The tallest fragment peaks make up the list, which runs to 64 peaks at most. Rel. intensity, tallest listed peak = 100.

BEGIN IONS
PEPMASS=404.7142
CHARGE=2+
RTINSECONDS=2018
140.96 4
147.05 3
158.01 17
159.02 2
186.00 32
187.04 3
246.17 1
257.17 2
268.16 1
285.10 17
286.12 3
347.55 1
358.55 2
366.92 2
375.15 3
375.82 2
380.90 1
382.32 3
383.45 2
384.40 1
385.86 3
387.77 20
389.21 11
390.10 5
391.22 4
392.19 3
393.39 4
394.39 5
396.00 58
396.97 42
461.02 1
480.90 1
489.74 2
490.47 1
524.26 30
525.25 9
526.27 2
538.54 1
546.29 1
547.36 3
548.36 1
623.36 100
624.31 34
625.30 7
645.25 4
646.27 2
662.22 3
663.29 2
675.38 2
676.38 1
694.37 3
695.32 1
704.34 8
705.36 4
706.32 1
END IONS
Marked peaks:
y1+ 147.05
y4+ 524.26
y5+ 623.36
y6+ 694.37
b2+ 186.00
b3+ 285.10
b6+ 662.22
b6-NH3+ 645.25
a2+ 158.01
p-H2O++ 396.00
y4+ M+1 525.25
y5+ M+1 624.31
b6-NH3+ M+1 646.27
b6+ M+1 663.29
y6+ M+1 695.32
Candidates, best first: {"NAVDYVK": "very strong"}
Formula: C36H57N9O12
Error: +1.5 ppm
Matched intensity: 65%
Bonds covered: 4 of 6
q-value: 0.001
Observed mass: 807.414 Da
Residues the ladder does not order: D4-V6

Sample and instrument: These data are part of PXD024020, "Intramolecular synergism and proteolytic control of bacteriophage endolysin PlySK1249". The study covers Streptococcus agalactiae FSL S3-026 and Streptococcus dysgalactiae subsp. equisimilis SK1249. Proteolysis was carried out with trypsin. Fragments were measured at unit resolution, so match them within 0.5 m/z.